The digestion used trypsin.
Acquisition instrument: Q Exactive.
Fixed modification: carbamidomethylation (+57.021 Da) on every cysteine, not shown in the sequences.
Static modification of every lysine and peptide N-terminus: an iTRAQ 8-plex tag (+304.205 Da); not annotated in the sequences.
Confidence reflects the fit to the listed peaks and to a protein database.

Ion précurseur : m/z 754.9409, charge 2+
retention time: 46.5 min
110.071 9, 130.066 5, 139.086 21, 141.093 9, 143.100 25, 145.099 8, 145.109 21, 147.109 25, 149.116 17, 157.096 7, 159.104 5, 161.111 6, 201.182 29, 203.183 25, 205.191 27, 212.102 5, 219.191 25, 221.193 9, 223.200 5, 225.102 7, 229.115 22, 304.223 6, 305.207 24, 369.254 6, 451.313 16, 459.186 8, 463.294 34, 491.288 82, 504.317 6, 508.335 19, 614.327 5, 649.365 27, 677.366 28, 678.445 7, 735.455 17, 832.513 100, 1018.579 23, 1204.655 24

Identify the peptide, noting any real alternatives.
WWPGGLGK
Match confidence: 99%

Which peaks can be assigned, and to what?
832.513 y6; 491.288 b1; 463.294 a1; 677.366 b2; 649.365 a2; 1018.579 y7; 508.335 y2; 735.455 y5; 451.313 y1; 678.445 y4; 212.102 int. PGG

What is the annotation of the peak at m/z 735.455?
m/z 735.455 is assigned as y5, that is, the last 5 residues (GGLGK), charge 1+.

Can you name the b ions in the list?
b1 and b2.